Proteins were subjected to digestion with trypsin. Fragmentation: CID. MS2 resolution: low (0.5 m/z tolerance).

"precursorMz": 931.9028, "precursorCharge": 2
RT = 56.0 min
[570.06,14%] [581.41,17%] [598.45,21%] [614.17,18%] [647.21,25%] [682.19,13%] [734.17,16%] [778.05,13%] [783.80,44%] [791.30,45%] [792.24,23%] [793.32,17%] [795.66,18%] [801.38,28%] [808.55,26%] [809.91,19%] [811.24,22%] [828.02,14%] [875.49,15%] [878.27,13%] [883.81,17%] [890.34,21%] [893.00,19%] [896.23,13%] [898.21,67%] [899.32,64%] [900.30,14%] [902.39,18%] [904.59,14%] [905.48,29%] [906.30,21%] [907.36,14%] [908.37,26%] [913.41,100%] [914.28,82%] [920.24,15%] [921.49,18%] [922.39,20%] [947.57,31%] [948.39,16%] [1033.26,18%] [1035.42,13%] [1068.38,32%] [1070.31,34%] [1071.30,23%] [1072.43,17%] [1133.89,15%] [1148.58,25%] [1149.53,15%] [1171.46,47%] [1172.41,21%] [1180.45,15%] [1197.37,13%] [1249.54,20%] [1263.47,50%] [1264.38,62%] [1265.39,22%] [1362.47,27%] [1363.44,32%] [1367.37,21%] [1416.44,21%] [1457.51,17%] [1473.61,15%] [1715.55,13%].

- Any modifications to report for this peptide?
  Yes. What should be reported: oxidation on M15.

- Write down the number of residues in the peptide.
  Its length is 17 residues.

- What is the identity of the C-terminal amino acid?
  K (lysine).

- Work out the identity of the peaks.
  682.19 [y6] | 811.24 [y7] | 898.21 [y8] | 1035.42 [b10-NH3] | 1068.38 [y10] | 1171.46 [y11] | 1172.41 [y11 M+1] | 1367.37 [b13] | 1416.44 [y13]

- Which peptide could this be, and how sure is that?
  VFAENMCGLSEDATM[Oxidation]TK
How sure: 99%

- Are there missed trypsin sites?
  There are none.